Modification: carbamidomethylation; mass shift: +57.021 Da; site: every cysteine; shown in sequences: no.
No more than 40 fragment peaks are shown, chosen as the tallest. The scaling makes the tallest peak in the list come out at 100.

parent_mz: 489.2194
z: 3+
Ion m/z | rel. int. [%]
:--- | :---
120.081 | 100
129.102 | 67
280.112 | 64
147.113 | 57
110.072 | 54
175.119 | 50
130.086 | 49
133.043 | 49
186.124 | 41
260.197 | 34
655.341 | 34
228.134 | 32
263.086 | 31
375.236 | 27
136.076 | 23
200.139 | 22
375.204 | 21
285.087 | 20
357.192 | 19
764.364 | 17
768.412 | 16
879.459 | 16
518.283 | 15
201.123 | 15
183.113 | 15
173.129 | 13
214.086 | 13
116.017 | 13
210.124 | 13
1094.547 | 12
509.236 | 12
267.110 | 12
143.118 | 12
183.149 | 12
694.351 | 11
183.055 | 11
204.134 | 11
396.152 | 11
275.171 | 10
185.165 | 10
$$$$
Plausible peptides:
#1 CFM[+15.9949]DQLHEELK [0.99]
Mods: oxidation on M3 | Chemical formula: C62H96N16O21S2 | Calculated monoisotopic mass: 1464.6377 Da | Error: -0.9 ppm | Matched intensity: 55% | Bond coverage: 4 of 10 | Order not shown by the fragments: C1-L6
Peak identities: 120.081 -> immonium F, 129.102 -> y1-H2O, 280.112 -> a2, 147.113 -> y1, 110.072 -> immonium H, 130.086 -> y1-NH3, 133.043 -> a1, 260.197 -> y2, 655.341 -> y5, 879.459 -> y7-NH3, 518.283 -> y4, 1094.547 -> y9-CH4SO, 509.236 -> int LHEE, 267.110 -> int HE, 396.152 -> int HEE

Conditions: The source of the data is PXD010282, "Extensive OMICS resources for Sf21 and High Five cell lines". Organisms in this study: Spodoptera frugiperda and Trichoplusia ni. The sample: strain: Sf21; material: cells; extract: tryptic peptides, high pH reversed-phase prefractionated; method: MaxQuant Andromeda peak list, HCD FTMS. Proteins were cut into peptides with trypsin. The peak lists were processed by MaxQuant, which moves fragments of known charge to their 1+ m/z.